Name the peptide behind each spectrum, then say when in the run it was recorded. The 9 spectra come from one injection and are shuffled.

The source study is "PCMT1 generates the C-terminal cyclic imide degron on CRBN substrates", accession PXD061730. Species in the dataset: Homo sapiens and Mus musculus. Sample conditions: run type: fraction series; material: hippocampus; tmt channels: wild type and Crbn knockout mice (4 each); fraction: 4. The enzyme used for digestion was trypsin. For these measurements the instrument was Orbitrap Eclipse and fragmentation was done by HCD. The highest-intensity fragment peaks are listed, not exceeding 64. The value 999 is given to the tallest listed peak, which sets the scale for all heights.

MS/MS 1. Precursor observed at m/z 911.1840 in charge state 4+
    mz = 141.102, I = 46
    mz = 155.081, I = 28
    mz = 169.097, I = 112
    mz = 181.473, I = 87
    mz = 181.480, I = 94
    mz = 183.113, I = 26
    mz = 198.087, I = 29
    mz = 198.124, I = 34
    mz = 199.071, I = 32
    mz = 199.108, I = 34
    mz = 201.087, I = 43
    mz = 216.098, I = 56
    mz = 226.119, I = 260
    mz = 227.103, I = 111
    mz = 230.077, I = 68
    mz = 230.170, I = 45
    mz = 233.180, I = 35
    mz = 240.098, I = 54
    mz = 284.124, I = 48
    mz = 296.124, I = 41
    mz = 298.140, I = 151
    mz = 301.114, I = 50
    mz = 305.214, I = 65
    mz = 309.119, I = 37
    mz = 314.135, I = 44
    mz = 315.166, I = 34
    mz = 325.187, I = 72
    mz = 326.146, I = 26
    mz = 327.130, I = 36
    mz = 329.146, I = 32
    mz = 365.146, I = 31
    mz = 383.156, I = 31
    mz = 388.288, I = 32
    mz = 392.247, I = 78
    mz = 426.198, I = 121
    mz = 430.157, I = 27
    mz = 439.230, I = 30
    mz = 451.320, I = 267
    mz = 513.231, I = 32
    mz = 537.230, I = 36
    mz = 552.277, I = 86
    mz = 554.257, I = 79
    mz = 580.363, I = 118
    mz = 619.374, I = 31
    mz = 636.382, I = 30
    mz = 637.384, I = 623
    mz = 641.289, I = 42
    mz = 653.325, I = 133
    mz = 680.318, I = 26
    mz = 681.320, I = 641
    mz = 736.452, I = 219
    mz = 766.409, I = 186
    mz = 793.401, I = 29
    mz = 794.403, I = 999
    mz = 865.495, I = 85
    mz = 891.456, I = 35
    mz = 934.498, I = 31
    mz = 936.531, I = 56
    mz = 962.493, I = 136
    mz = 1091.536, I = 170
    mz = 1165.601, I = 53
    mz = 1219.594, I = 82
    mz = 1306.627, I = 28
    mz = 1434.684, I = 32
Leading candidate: [TMTpro]-SC[Carbamidomethyl]ELPAEQSQC[Carbamidomethyl]TGPESSPQVNDAEVGEK[TMTpro], 99%
Annotation: 451.320 -> y(1); 580.363 -> y(2); 637.384 -> y(3); 736.452 -> y(4); 865.495 -> y(5); 936.531 -> y(6); 1165.601 -> y(8); 392.247 -> b(1); 552.277 -> b(2); 681.320 -> b(3); 794.403 -> b(4); 891.456 -> b(5); 962.493 -> b(6); 1091.536 -> b(7); 1219.594 -> b(8); 1306.627 -> b(9); 1434.684 -> b(10); 619.374 -> y(3)-H2O; 653.325 -> a(3); 766.409 -> a(4); 934.498 -> a(6); 141.102 -> internal-PA-CO; 155.081 -> internal-GP; 169.097 -> internal-PA; 198.087 -> internal-QS-H2O; 198.124 -> internal-PQ-CO; 199.108 -> internal-PE-CO; 201.087 -> internal-AE; 216.098 -> internal-QS; 226.119 -> internal-PQ; 227.103 -> internal-PE; 230.077 -> internal-ND; 284.124 -> internal-GPE; 296.124 -> internal-PES-H2O; 298.140 -> internal-PAE; 301.114 -> internal-NDA; 314.135 -> internal-PES; 325.187 -> internal-PQV; 329.146 -> internal-AEQ; 426.198 -> internal-PAEQ; 430.157 -> internal-NDAE; 439.230 -> internal-PQVN; 513.231 -> internal-PAEQS; 554.257 -> internal-PQVND; 641.289 -> internal-PAEQSQ; 305.214 -> tag ion
Recorded at 94.6 min

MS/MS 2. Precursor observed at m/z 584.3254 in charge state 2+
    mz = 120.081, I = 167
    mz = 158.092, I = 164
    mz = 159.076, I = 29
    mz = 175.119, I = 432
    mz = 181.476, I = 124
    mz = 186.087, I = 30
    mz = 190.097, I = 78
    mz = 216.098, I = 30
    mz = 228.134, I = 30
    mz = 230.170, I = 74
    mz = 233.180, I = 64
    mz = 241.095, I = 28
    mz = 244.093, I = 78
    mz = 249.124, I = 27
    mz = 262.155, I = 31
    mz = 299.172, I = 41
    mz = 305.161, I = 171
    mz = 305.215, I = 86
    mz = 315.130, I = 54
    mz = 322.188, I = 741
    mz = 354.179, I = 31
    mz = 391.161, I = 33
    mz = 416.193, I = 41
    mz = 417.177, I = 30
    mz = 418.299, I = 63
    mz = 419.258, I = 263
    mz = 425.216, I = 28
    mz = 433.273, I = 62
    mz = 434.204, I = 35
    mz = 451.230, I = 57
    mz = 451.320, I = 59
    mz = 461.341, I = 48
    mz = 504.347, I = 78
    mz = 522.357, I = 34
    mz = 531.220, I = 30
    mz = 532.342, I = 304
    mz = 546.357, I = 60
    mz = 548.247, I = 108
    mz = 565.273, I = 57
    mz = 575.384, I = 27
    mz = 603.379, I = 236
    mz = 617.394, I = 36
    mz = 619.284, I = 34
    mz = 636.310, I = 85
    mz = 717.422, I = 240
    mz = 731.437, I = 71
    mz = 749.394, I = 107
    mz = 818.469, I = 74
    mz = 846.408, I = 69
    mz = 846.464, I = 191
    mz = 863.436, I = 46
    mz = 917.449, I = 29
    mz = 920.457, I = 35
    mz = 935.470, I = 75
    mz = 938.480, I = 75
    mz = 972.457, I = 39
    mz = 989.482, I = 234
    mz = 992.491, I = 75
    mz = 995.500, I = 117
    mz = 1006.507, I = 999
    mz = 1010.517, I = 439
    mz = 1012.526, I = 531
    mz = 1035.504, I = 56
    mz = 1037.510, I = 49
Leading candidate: [TMTpro]-NLANEFR, 99%
Annotation: 175.119 -> y(1); 322.188 -> y(2); 451.230 -> y(3); 565.273 -> y(4); 636.310 -> y(5); 749.394 -> y(6); 419.258 -> b(1); 532.342 -> b(2); 603.379 -> b(3); 717.422 -> b(4); 846.464 -> b(5); 158.092 -> y(1)-NH3; 305.161 -> y(2)-NH3; 434.204 -> y(3)-NH3; 548.247 -> y(4)-NH3; 619.284 -> y(5)-NH3; 504.347 -> a(2); 575.384 -> a(3); 818.469 -> a(5); 186.087 -> internal-AN; 216.098 -> internal-NE-CO; 244.093 -> internal-NE; 299.172 -> internal-LAN; 315.130 -> internal-ANE; 391.161 -> internal-NEF; 120.081 -> immonium F; 305.215 -> tag ion
Recorded at 85.3 min

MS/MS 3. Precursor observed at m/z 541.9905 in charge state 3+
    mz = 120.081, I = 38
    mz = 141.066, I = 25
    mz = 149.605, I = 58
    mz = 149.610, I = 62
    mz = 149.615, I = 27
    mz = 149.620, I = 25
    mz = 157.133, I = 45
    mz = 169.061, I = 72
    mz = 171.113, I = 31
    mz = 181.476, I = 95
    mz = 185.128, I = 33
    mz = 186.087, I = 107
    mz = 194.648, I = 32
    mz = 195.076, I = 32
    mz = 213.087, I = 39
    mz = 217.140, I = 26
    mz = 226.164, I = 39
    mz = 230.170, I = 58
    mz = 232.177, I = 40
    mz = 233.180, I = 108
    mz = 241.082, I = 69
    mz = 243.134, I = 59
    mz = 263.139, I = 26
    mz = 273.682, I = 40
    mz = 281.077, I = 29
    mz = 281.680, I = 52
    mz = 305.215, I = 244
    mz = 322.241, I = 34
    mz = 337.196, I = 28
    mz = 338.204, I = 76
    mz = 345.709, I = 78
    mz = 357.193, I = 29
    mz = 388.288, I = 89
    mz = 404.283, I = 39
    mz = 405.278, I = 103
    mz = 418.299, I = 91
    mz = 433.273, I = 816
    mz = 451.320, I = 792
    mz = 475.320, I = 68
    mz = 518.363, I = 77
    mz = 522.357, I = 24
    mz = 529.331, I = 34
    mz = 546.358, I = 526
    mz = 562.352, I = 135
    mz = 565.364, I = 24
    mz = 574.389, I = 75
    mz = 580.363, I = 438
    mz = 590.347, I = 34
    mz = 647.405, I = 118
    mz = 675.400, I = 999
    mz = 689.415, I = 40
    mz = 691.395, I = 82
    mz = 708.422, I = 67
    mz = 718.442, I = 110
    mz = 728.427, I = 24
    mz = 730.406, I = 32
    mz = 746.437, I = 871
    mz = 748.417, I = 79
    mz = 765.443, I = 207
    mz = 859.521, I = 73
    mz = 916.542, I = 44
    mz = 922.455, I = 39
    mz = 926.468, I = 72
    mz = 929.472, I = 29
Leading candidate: [TMTpro]-QLEALGQEK[TMTpro], 99%
Annotation: 451.320 -> y(1); 226.164 -> y(1) 2+; 580.363 -> y(2); 708.422 -> y(3); 765.443 -> y(4); 433.273 -> b(1); 546.358 -> b(2); 675.400 -> b(3); 746.437 -> b(4); 859.521 -> b(5); 916.542 -> b(6); 562.352 -> y(2)-H2O; 281.680 -> y(2)-H2O 2+; 691.395 -> y(3)-NH3; 345.709 -> y(3)-H2O 2+; 748.417 -> y(4)-NH3; 529.331 -> b(2)-NH3; 728.427 -> b(4)-H2O; 405.278 -> a(1); 518.363 -> a(2); 647.405 -> a(3); 718.442 -> a(4); 157.133 -> internal-AL-CO; 171.113 -> internal-LG; 185.128 -> internal-AL; 186.087 -> internal-GQ; 243.134 -> internal-LE; 305.215 -> tag ion
Recorded at 97.0 min

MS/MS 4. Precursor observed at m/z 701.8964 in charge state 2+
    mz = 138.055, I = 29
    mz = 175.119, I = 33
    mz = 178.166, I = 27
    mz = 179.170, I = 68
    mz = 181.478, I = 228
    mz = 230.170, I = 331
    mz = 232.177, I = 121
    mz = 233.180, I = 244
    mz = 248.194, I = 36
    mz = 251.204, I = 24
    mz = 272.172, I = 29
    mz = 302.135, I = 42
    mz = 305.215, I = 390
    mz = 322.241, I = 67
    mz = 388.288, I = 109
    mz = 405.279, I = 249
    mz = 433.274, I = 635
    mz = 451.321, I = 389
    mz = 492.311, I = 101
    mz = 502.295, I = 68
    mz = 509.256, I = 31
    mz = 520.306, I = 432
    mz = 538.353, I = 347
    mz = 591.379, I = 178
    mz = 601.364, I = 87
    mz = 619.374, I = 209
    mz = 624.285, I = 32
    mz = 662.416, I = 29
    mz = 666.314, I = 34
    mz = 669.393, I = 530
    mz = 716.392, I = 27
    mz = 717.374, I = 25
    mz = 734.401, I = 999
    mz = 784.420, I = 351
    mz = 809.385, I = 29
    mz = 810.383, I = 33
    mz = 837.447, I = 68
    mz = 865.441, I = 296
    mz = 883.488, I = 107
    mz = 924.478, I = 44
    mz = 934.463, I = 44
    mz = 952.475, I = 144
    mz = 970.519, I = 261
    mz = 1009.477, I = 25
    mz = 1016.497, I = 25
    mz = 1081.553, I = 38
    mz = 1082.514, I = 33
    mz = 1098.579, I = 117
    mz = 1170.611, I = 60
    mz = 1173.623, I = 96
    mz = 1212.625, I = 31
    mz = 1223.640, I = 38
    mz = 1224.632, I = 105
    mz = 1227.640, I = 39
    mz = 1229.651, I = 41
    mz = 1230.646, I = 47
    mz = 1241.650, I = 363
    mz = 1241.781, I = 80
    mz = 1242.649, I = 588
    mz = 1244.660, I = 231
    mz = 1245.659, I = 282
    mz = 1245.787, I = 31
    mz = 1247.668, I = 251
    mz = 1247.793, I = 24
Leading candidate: [TMTpro]-QSVDMSK[TMTpro], 99%
Annotation: 451.321 -> y(1); 538.353 -> y(2); 669.393 -> y(3); 784.420 -> y(4); 883.488 -> y(5); 970.519 -> y(6); 433.274 -> b(1); 520.306 -> b(2); 619.374 -> b(3); 734.401 -> b(4); 865.441 -> b(5); 952.475 -> b(6); 502.295 -> b(2)-H2O; 601.364 -> b(3)-H2O; 716.392 -> b(4)-H2O; 717.374 -> b(4)-NH3; 934.463 -> b(6)-H2O; 405.279 -> a(1); 492.311 -> a(2); 591.379 -> a(3); 837.447 -> a(5); 924.478 -> a(6); 302.135 -> internal-SVD; 305.215 -> tag ion
Recorded at 71.9 min

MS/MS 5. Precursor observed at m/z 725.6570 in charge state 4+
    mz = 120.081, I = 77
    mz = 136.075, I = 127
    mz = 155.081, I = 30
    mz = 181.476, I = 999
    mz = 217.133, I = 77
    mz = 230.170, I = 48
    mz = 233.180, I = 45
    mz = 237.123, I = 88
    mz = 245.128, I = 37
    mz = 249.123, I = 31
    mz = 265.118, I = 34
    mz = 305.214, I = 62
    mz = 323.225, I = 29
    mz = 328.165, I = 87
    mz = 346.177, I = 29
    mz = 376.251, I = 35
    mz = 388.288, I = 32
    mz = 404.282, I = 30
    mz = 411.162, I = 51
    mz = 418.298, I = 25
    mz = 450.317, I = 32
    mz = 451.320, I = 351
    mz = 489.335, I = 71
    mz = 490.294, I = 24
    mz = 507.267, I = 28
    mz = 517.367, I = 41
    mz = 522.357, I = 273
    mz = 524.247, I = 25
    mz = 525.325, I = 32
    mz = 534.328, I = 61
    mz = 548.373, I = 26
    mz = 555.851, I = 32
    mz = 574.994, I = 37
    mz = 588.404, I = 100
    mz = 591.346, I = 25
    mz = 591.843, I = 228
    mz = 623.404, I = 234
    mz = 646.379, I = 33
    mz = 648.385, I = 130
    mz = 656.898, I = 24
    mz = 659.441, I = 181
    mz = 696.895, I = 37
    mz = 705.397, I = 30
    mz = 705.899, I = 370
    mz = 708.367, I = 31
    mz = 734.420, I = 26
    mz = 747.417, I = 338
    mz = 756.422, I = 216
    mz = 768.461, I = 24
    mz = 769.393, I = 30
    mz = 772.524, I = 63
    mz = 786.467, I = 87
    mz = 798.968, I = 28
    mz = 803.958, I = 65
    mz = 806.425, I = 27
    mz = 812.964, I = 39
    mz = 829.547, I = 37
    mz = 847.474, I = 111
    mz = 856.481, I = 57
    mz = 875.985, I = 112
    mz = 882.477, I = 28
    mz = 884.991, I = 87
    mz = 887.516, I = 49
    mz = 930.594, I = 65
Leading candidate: [TMTpro]-ALVAIGTHDLDTLSGPFTYTAK[TMTpro], 99%
Annotation: 451.320 -> y(1); 522.357 -> y(2); 623.404 -> y(3); 786.467 -> y(4); 887.516 -> y(5); 376.251 -> b(1); 489.335 -> b(2); 588.404 -> b(3); 659.441 -> b(4); 772.524 -> b(5); 829.547 -> b(6); 930.594 -> b(7); 534.328 -> b(8) 2+; 591.843 -> b(9) 2+; 648.385 -> b(10) 2+; 705.899 -> b(11) 2+; 756.422 -> b(12) 2+; 812.964 -> b(13) 2+; 856.481 -> b(14) 2+; 884.991 -> b(15) 2+; 768.461 -> y(4)-H2O; 525.325 -> b(8)-H2O 2+; 696.895 -> b(11)-H2O 2+; 747.417 -> b(12)-H2O 2+; 803.958 -> b(13)-H2O 2+; 847.474 -> b(14)-H2O 2+; 875.985 -> b(15)-H2O 2+; 155.081 -> internal-GP; 217.133 -> internal-PF-CO; 237.123 -> internal-TY-CO; 245.128 -> internal-PF; 249.123 -> internal-FT; 265.118 -> internal-TY; 328.165 -> internal-PFT-H2O; 346.177 -> internal-PFT; 411.162 -> internal-GTHD; 120.081 -> immonium F; 136.075 -> immonium Y; 305.214 -> tag ion
Recorded at 166.1 min

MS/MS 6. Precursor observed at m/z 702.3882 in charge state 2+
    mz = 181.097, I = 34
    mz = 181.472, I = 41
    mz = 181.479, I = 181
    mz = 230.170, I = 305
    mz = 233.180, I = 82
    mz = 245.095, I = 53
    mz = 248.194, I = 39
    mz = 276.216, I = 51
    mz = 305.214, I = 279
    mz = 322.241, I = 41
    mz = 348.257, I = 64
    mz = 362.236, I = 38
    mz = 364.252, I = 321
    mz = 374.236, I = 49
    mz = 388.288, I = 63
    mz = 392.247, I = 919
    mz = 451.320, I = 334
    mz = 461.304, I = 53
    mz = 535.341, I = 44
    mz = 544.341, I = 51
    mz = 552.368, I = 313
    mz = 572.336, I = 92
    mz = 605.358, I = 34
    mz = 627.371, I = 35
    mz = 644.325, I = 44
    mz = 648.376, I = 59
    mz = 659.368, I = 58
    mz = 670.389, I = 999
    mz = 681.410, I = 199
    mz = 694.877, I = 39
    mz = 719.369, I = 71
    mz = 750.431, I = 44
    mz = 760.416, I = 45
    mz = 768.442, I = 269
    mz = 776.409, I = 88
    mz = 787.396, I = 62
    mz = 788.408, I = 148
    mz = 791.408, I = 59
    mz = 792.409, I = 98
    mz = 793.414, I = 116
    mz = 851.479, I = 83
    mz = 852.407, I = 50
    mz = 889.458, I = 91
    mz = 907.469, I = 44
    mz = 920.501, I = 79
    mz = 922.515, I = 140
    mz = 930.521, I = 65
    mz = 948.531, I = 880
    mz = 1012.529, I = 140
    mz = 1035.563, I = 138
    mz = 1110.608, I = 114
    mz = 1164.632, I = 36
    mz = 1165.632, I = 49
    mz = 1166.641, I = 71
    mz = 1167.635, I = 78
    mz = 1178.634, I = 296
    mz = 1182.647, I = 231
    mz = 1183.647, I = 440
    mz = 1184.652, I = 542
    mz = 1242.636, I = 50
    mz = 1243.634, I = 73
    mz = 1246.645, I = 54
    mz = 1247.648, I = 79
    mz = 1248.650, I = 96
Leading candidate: [TMTpro]-SPM[Oxidation]SETK[TMTpro], 99%
Annotation: 451.320 -> y(1); 552.368 -> y(2); 681.410 -> y(3); 768.442 -> y(4); 1012.529 -> y(6); 392.247 -> b(1); 852.407 -> b(5); 535.341 -> y(2)-NH3; 750.431 -> y(4)-H2O; 851.479 -> y(5)-CH4SO; 948.531 -> y(6)-CH4SO; 572.336 -> b(3)-CH4SO; 659.368 -> b(4)-CH4SO; 788.408 -> b(5)-CH4SO; 889.458 -> b(6)-CH4SO; 364.252 -> a(1); 461.304 -> a(2); 670.389 -> prec-CH4SO 2+; 305.214 -> tag ion
Recorded at 59.6 min

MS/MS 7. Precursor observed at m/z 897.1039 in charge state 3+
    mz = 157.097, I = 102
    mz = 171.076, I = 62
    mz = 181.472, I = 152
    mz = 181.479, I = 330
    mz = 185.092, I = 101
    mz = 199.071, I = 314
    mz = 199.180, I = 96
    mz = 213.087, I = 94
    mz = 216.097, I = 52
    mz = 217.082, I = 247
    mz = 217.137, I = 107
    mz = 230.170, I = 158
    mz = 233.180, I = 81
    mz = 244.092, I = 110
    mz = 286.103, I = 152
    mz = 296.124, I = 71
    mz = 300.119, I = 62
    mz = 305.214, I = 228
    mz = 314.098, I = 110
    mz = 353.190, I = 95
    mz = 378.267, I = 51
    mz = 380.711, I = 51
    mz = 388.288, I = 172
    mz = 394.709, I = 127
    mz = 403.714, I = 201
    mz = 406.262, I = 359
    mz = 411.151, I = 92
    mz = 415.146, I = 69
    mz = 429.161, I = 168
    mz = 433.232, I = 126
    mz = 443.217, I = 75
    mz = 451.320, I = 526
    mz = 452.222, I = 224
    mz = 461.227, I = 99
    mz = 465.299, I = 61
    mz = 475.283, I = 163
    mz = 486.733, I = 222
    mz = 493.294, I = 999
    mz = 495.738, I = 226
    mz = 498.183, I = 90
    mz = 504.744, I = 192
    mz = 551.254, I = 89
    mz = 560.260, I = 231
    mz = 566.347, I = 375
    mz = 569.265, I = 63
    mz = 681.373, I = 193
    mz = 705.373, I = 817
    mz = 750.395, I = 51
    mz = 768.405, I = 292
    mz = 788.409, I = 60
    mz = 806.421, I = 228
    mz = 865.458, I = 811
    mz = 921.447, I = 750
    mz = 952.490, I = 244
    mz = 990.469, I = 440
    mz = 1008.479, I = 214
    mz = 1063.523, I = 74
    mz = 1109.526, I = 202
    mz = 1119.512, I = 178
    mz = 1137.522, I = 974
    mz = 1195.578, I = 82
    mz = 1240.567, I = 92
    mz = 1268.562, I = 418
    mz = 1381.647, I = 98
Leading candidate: [TMTpro]-TSPDTDSEMLIDQSPSDDK[TMTpro], 99%
Annotation: 451.320 -> y(1); 566.347 -> y(2); 681.373 -> y(3); 768.405 -> y(4); 865.458 -> y(5); 433.232 -> y(5) 2+; 952.490 -> y(6); 1195.578 -> y(8); 406.262 -> b(1); 493.294 -> b(2); 705.373 -> b(4); 806.421 -> b(5); 921.447 -> b(6); 1008.479 -> b(7); 1137.522 -> b(8); 1268.562 -> b(9); 1381.647 -> b(10); 750.395 -> y(4)-H2O; 1063.523 -> y(7)-NH3; 475.283 -> b(2)-H2O; 788.409 -> b(5)-H2O; 990.469 -> b(7)-H2O; 1119.512 -> b(8)-H2O; 378.267 -> a(1); 465.299 -> a(2); 1109.526 -> a(8); 1240.567 -> a(9); 157.097 -> internal-SP-CO; 185.092 -> internal-SP; 199.071 -> internal-DT-H2O; 213.087 -> internal-PD; 216.097 -> internal-QS; 217.082 -> internal-DT; 244.092 -> internal-DQ; 300.119 -> internal-SPD; 415.146 -> internal-PSDD; 429.161 -> internal-PDTD; 305.214 -> tag ion
Recorded at 100.5 min

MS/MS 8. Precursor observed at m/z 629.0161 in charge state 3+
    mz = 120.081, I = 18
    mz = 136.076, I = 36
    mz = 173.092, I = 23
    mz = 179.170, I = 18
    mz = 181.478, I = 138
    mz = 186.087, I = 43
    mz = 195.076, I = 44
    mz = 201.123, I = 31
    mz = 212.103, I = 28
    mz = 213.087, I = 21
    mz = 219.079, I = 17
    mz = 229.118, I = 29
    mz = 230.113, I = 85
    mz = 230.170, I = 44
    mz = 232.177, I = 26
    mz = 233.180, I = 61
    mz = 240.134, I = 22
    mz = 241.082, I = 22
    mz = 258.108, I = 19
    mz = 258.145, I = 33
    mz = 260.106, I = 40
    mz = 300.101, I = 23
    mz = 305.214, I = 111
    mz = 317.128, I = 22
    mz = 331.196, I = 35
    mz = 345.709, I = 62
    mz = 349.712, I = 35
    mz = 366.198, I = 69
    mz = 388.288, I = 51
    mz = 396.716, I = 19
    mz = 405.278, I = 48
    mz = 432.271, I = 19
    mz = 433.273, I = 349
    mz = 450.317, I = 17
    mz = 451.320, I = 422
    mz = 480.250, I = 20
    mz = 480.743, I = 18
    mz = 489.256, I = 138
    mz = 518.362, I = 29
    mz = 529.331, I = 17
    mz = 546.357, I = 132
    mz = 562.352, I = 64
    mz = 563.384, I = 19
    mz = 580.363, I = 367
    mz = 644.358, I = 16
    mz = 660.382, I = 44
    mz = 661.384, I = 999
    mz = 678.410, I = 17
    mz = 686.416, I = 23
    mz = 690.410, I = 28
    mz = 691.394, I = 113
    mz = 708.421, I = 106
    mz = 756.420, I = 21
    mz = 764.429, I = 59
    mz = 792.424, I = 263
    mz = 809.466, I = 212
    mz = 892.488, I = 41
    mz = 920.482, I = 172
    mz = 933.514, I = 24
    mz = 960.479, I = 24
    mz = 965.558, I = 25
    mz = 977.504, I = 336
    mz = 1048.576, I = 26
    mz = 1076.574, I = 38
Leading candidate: [TMTpro]-QLDMQGVTQEK[TMTpro], 99%
Annotation: 451.320 -> y(1); 580.363 -> y(2); 708.421 -> y(3); 809.466 -> y(4); 965.558 -> y(6); 433.273 -> b(1); 546.357 -> b(2); 661.384 -> b(3); 792.424 -> b(4); 920.482 -> b(5); 977.504 -> b(6); 1076.574 -> b(7); 562.352 -> y(2)-H2O; 690.410 -> y(3)-H2O; 691.394 -> y(3)-NH3; 345.709 -> y(3)-H2O 2+; 529.331 -> b(2)-NH3; 644.358 -> b(3)-NH3; 960.479 -> b(6)-NH3; 405.278 -> a(1); 518.362 -> a(2); 764.429 -> a(4); 892.488 -> a(5); 1048.576 -> a(7); 186.087 -> internal-QG; 201.123 -> internal-VT; 212.103 -> internal-TQ-H2O; 229.118 -> internal-LD; 230.113 -> internal-TQ; 240.134 -> internal-GVT-H2O; 258.108 -> internal-QE; 258.145 -> internal-GVT; 260.106 -> internal-MQ; 317.128 -> internal-MQG; 305.214 -> tag ion
Recorded at 96.7 min

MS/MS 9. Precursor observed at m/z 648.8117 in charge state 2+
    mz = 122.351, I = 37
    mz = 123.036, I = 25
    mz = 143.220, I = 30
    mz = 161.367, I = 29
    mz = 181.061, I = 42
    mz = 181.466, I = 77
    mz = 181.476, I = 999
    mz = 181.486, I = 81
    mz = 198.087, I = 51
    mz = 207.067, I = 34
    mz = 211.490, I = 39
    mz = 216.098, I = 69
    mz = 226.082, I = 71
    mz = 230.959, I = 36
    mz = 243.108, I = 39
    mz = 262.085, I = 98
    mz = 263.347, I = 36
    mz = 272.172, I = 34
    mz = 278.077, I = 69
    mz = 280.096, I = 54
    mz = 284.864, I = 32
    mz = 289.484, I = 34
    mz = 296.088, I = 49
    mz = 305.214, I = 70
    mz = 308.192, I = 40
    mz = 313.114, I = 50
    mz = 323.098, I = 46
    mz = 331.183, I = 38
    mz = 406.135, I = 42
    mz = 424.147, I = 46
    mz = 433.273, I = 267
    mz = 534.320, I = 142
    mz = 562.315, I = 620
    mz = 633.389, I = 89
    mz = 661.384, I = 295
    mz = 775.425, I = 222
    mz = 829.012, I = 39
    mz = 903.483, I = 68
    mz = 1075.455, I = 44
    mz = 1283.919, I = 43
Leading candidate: [TMTpro]-QEVNQNM[Oxidation]N, 99%
Annotation: 280.096 -> y(2); 433.273 -> b(1); 562.315 -> b(2); 661.384 -> b(3); 775.425 -> b(4); 903.483 -> b(5); 216.098 -> y(2)-CH4SO; 262.085 -> y(2)-H2O; 534.320 -> a(2); 633.389 -> a(3); 243.108 -> internal-NQ; 305.214 -> tag ion
Recorded at 37.2 min